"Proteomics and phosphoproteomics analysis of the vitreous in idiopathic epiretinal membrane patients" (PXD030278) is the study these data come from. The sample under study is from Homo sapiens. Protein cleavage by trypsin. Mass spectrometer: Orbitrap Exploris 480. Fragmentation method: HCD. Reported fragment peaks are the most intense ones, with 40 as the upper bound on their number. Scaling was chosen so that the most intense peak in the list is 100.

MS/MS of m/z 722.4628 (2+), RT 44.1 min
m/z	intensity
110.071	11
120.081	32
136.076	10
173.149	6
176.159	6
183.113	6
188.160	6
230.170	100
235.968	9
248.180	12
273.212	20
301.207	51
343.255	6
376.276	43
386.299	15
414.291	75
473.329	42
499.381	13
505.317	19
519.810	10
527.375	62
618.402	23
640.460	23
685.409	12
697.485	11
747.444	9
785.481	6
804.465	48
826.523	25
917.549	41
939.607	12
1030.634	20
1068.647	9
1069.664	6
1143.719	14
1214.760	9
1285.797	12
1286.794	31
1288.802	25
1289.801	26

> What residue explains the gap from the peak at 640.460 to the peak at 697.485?
The two peaks differ by 57.025; this matches glycine (G), residue mass 57.021.

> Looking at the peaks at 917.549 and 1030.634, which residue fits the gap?
Subtraction gives 113.085, which matches the residue mass of leucine or isoleucine (L/I) (113.084).

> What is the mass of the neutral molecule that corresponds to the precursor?
Taking the proton mass 1.00728 off the m/z and then multiplying by 2 gives 1442.911 Da.

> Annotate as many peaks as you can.
376.276 [y1 +K[+229.1629]]; 505.317 [y2 +E]; 618.402 [y3 +L]; 747.444 [y4 +E]; 804.465 [y5 +G]; 917.549 [y6 +L]; 1030.634 [y7 +I]; 1143.719 [y8 +L]; 301.207 [b1 +[+229.1629]-A]; 414.291 [b2 +L]; 527.375 [b3 +I]; 640.460 [b4 +L]; 697.485 [b5 +G]; 826.523 [b6 +E]; 939.607 [b7 +L]; 1068.647 [b8 +E]; 273.212 [a1]; 386.299 [a2]; 499.381 [a3]; 230.170 [whole tag]

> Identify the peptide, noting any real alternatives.
[+229.1629]-ALILGELEK[+229.1629]
Assignment confidence: 0.99

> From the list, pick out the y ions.
y1, y2, y3, y4, y5, y6, y7 and y8.

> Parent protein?
Out at first protein homolog (OAF, Q86UD1), residues 84 to 92.